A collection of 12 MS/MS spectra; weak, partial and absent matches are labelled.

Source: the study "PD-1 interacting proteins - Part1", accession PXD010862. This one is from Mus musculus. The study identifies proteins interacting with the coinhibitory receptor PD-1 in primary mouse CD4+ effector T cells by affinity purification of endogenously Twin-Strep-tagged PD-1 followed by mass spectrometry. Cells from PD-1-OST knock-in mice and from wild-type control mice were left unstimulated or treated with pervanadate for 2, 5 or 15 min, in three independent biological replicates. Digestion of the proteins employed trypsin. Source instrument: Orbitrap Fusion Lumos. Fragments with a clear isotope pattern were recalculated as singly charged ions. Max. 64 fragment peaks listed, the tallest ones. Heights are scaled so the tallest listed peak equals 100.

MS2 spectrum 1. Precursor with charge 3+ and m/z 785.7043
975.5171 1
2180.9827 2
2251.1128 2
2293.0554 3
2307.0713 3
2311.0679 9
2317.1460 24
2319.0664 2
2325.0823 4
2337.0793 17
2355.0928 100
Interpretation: unidentified

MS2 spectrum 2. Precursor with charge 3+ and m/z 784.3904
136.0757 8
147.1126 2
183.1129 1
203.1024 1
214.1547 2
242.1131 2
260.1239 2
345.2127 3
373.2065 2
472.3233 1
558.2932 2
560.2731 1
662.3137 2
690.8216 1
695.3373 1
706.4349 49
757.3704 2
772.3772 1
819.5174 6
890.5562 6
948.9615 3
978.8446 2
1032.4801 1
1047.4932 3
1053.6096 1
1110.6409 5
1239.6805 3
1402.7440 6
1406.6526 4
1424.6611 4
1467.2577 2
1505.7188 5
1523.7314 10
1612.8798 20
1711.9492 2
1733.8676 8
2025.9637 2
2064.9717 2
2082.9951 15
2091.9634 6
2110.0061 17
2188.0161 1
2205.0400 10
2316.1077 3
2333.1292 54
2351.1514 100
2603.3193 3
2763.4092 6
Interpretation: no confident match

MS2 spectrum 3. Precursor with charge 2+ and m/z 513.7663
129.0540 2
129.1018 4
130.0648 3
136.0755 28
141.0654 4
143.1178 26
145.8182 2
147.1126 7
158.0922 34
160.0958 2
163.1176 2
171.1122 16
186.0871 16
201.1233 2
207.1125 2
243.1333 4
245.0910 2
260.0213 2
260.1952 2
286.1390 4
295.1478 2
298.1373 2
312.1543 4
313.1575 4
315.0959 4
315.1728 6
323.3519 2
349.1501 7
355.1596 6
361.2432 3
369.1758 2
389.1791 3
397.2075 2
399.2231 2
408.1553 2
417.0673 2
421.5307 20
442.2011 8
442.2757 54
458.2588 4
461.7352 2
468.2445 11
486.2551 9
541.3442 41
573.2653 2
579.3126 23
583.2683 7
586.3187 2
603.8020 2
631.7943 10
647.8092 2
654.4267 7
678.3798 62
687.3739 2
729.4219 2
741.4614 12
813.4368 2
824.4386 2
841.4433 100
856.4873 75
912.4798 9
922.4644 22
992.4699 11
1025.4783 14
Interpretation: NAYVW(diox)TLK, probability 90%
Matched intensity: 40%
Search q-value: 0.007
Peak labels: 147.1126: y1+, 260.1952: y2+, 361.2432: y3+, 579.3126: y4+, 678.3798: y5+, 841.4433: y6+, 912.4798: y7+, 186.0871: b2+, 349.1501: b3+, 129.1018: y1-H2O+, 158.0922: a2+, 136.0755: imm. Y

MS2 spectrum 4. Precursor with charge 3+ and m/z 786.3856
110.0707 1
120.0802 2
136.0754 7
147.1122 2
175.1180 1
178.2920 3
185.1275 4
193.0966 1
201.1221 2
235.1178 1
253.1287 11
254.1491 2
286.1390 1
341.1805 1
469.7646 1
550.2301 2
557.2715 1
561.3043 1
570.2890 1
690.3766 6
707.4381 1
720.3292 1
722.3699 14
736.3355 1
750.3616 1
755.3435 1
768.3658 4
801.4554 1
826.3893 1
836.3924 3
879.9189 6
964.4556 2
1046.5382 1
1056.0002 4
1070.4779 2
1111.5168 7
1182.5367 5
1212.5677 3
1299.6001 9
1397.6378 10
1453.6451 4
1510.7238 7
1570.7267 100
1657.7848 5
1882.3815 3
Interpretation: LAAEDVTFIGPDTH(cam)AIQAMGDK, probability 20%; LAAEDVTFIGPDTHAIQAM(cam)GDK, probability 10%
Localization is not certain.
Peak labels (first sequence): 147.1122: y1+, 1397.6378: y13+, 1510.7238: y14+, 1657.7848: y15+, 879.9189: y16++, 185.1275: b2+, 1111.5168: y10-NH3+, 110.0707: imm. H, 120.0802: imm. F

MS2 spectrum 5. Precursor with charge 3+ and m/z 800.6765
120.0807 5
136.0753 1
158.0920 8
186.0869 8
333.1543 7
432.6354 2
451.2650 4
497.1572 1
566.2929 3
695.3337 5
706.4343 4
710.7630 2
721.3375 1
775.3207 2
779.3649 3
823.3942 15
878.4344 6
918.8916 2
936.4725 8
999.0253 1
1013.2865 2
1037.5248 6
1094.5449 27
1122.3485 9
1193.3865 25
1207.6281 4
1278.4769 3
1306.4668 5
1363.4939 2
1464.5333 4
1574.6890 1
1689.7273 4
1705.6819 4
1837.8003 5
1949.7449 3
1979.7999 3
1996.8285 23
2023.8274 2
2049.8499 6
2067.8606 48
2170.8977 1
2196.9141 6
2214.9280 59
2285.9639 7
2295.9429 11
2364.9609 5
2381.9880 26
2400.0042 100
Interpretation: NAFAC(cam)FDEEAIGTIQEDYLR plus a calcium ion in place of two protons (+37.947 Da), site not determined, probability 90%
Peak labels: 451.2650: y3+, 566.2929: y4+, 695.3337: y5+, 823.3942: y6+, 936.4725: y7+, 1037.5248: y8+, 1094.5449: y9+, 1207.6281: y10+, 1574.6890: y13+, 1689.7273: y14+, 918.8916: y15++, 1996.8285: y16+, 2067.8606: y17+, 2214.9280: y18+, 2285.9639: y19+, 186.0869: b2+, 333.1543: b3+, 1122.3485: b9+, 1193.3865: b10+, 1306.4668: b11+, 1363.4939: b12+, 1464.5333: b13+, 1705.6819: b15+, 1949.7449: b17+, 1979.7999: y16-NH3+, 2049.8499: y17-H2O+, 2196.9141: y18-H2O+, 158.0920: a2+, 1278.4769: a11+, 2400.0042: precursor+, 120.0807: imm. F, 136.0753: imm. Y

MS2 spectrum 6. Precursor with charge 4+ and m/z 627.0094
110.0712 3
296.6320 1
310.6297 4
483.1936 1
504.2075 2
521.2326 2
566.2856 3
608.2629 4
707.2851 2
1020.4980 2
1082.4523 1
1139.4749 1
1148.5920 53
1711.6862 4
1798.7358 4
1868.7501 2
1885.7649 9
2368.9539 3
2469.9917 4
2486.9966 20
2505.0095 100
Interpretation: HGSGSGHSSSYGQHGSGSGWSS(fo)SSGR, probability 15%; HGSGSGHSSSYGQHGSGSGWSSS(fo)SGR, probability 15%; HGSGSGHSSSYGQHGSGSGWSSSS(fo)GR, probability 15%
Localization is not certain.
Peak labels (first sequence): 521.2326: y5+, 608.2629: y6+, 1082.4523: y11+, 1139.4749: y12+, 1798.7358: y18+, 1885.7649: y19+, 483.1936: b6+, 310.6297: b7++, 707.2851: b8+, 504.2075: b16+++, 1711.6862: b19+, 1868.7501: y19-NH3+, 2505.0095: precursor+, 110.0712: imm. H

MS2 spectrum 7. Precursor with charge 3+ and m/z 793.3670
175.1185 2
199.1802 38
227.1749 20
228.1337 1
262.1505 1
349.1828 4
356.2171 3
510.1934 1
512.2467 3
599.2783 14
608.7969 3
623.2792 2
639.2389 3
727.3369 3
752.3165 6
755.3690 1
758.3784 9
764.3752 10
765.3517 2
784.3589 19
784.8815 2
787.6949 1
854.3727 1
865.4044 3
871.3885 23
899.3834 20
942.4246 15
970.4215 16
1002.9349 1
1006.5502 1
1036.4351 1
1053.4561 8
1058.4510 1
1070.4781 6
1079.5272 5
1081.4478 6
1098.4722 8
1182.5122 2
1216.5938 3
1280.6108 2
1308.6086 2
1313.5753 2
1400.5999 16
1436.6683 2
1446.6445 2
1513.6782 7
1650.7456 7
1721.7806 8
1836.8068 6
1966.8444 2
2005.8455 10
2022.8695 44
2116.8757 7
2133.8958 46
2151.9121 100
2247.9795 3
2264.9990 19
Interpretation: LLEGEDAHLSS(fo)QQASGQSYSSR, probability 75%; LLEGEDAHLS(fo)SQQASGQSYSSR, probability 10%
Localization is not certain.
Peak labels (first sequence): 175.1185: y1+, 262.1505: y2+, 349.1828: y3+, 512.2467: y4+, 599.2783: y5+, 727.3369: y6+, 784.3589: y7+, 871.3885: y8+, 942.4246: y9+, 1070.4781: y10+, 1313.5753: y12+, 1400.5999: y13+, 1513.6782: y14+, 1650.7456: y15+, 1721.7806: y16+, 1836.8068: y17+, 2022.8695: y19+, 2151.9121: y20+, 2264.9990: y21+, 227.1749: b2+, 356.2171: b3+, 865.4044: b8+, 1308.6086: b12+, 1436.6683: b13+, 1053.4561: y10-NH3+, 2005.8455: y19-NH3+, 1002.9349: y19-H2O++, 2133.8958: y20-H2O+, 2247.9795: y21-NH3+, 199.1802: a2+, 1280.6108: a12+, 787.6949: precursor-NH3+++

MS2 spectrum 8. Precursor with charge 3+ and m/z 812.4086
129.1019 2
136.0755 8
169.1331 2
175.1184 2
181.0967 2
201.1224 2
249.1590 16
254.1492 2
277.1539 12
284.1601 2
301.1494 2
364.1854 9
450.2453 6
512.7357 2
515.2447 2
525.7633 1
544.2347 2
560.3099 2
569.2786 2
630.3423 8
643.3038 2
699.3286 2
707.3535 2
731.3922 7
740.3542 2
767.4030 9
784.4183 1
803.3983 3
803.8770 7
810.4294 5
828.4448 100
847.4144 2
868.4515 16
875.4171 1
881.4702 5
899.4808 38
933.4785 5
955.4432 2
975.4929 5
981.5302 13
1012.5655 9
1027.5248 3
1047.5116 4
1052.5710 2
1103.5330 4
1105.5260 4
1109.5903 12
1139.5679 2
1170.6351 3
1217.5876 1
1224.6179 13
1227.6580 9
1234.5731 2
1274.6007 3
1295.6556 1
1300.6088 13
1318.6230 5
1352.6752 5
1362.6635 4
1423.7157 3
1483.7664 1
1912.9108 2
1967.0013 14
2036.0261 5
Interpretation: YLSPVSAEGAQGGTIAPM(cam)TGTIEK, probability 35%
Peak labels: 933.4785: y8+, 277.1539: b2+, 364.1854: b3+, 560.3099: b5+, 847.4144: b8+, 975.4929: b10+, 1103.5330: b11+, 1217.5876: b13+, 1318.6230: b14+, 129.1019: y1-H2O+, 630.3423: y6-H2O+, 1027.5248: y21-H2O++, 1300.6088: b14-H2O+, 249.1590: a2+, 284.1601: internal SPV, 136.0755: imm. Y

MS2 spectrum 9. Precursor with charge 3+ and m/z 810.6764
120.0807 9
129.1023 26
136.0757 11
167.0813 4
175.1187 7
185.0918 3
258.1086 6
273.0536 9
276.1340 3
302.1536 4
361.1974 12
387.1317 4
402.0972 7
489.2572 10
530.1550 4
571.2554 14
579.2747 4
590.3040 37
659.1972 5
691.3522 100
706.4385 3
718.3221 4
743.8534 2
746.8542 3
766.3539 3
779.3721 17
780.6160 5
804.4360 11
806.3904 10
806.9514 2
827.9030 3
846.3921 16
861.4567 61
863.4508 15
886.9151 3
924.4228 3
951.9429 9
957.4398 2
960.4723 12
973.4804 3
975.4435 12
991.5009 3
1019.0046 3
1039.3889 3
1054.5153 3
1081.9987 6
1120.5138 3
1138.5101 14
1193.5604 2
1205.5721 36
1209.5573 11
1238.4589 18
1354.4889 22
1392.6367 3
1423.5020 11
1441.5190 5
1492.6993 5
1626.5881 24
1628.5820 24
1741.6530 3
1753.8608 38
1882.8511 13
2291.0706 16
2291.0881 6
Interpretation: unassigned

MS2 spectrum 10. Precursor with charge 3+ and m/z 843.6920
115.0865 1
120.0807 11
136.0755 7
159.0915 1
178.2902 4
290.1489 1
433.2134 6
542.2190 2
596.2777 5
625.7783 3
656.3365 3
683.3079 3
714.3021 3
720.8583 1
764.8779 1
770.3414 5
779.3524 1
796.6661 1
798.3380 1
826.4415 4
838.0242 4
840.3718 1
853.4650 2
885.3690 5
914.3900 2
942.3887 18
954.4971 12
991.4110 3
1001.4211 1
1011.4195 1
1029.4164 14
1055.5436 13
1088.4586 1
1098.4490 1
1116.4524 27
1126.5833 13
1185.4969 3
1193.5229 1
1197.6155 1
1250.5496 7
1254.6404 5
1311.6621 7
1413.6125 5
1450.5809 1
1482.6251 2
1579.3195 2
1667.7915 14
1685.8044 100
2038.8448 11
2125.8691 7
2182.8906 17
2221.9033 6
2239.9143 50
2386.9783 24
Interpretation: AAFGGSGGRGSSSGGGYSSGS(fo)SSYGSGGR, probability 60%; AAFGGSGGRGSSSGGGYSSGSS(fo)SYGSGGR, probability 25%
Localization is not certain.
Peak labels (first sequence): 433.2134: y5+, 596.2777: y6+, 683.3079: y7+, 770.3414: y8+, 885.3690: y9+, 942.3887: y10+, 1029.4164: y11+, 1116.4524: y12+, 1450.5809: y16+, 991.4110: y22++, 2038.8448: y23+, 2125.8691: y24+, 2182.8906: y25+, 2239.9143: y26+, 2386.9783: y27+, 290.1489: b3+, 1193.5229: b15+, 1250.5496: b16+, 625.7783: b16++, 1413.6125: b17+, 1011.4195: y11-H2O+, 1098.4490: y12-H2O+, 2221.9033: y26-H2O+, 1482.6251: b18-H2O+, 115.0865: a2+, 120.0807: imm. F, 136.0755: imm. Y

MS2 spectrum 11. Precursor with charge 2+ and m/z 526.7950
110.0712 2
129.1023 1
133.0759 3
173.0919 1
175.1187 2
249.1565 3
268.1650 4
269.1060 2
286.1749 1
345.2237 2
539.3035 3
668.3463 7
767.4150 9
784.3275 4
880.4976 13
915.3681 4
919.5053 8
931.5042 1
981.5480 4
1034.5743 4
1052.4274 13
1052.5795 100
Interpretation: ATLVEH(cam)GIR, probability 75%
Peak labels: 175.1187: y1+, 345.2237: y3+, 539.3035: y4+, 668.3463: y5+, 767.4150: y6+, 880.4976: y7+, 981.5480: y8+, 173.0919: b2+, 286.1749: b3+, 268.1650: b3-H2O+, 1052.5795: precursor+, 110.0712: imm. H

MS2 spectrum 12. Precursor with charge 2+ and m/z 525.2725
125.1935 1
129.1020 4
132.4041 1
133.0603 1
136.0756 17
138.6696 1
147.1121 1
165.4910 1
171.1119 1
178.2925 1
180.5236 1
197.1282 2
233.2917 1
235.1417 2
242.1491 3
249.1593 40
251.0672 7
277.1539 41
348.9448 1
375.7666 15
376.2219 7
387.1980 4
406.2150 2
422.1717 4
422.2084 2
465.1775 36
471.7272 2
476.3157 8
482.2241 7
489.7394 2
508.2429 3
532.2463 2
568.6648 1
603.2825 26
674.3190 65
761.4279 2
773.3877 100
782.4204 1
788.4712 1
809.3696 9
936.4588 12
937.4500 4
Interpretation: IYVAANS(fo)GAR, probability 85%
Matched intensity: 72%
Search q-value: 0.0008
Peak labels: 532.2463: y5+, 603.2825: y6+, 674.3190: y7+, 773.3877: y8+, 387.1980: y8++, 936.4588: y9+, 277.1539: b2+, 376.2219: b3+, 249.1593: a2+, 171.1119: internal VA, 242.1491: internal VAA, 136.0756: imm. Y